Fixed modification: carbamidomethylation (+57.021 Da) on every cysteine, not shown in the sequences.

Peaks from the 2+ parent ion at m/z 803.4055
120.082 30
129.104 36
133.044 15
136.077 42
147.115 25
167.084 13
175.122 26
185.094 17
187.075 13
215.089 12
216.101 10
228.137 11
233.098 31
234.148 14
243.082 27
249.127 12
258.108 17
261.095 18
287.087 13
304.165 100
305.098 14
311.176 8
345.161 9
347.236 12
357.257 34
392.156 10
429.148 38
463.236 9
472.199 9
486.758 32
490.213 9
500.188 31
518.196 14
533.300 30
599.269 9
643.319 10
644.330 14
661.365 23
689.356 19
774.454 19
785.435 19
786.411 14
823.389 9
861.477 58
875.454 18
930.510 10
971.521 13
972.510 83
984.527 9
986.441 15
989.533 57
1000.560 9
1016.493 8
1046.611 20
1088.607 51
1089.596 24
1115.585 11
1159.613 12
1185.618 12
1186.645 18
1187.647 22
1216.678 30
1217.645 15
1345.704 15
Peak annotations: 147.115: y1 +K, 234.148: y2 +S, 347.236: y3 +L, 533.300: y5 +GE, 661.365: y6 +Q, 774.454: y7 +I, 861.477: y8 +S, 989.533: y9 +Q, 1088.607: y10 +V, 1216.678: y12 +GA, 1345.704: y13 +E, 261.095: b2 +EM, 518.196: b5 +EGA, 129.104: y1-H2O, 644.330: y6-NH3, 971.521: y9-H2O, 972.510: y9-NH3, 486.758: y9-NH3^2, 243.082: b2-H2O, 429.148: b4-H2O, 500.188: b5-H2O, 233.098: a2, 187.075: internal EG, 216.101: internal QS, 228.137: internal VQ
Sequences that fit:
#1 EMEGAVQSIQGELSK [99%]
Modified residues: none; Calculated mass: 1604.7716 Da; Intensity explained: 51%; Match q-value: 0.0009; Source protein: Caveolae-associated protein 1 (CAVIN1, Q6NZI2); Organism: Homo sapiens; Neutral mass: 1604.796 Da

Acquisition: The sample under study is from Homo sapiens. Enzyme: trypsin. The instrument was Q Exactive, and the fragmentation method was HCD.